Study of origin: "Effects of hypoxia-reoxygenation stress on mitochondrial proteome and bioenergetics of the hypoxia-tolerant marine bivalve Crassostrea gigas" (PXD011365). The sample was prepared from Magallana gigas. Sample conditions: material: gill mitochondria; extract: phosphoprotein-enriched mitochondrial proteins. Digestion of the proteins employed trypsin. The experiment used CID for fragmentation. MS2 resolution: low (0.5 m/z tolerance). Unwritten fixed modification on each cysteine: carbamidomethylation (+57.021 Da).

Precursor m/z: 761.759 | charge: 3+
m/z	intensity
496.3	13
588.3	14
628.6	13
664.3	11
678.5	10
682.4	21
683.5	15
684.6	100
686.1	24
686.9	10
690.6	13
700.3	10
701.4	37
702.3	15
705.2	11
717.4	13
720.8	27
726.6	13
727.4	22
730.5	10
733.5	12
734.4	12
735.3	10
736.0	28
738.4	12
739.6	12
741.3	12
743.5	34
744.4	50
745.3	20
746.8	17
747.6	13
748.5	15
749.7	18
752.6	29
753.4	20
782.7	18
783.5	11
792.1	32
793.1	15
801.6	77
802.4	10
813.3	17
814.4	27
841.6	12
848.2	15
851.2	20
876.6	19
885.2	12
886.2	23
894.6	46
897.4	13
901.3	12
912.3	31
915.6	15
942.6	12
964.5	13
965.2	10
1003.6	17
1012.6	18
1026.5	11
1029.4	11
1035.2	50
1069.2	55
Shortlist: {"VDPAISVMVDVQNTLINTLIK": "99%"}
PTMs: none | Bond coverage: 12 of 20 | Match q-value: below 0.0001 | Protein match: Short/branched chain specific acyl-CoA dehydrogenase, mitochondrial (A0A8W8ING9) | Residues whose order the peaks leave open: V1-D2, P3-I5, D10-Q12, N17-I20
What each peak is:
588.3 → y5
701.4 → y6
814.4 → y7
915.6 → y8
1029.4 → y9
736.0 → y13^2
801.6 → y14^2
851.2 → y15^2
894.6 → y16^2
1035.2 → y19^2
496.3 → b5
682.4 → b7
813.3 → b8
912.3 → b9
684.6 → b13^2
792.1 → b15^2
1069.2 → b20^2
664.3 → b7-H2O
1012.6 → b19^2 or y9-NH3
702.3 → y6+i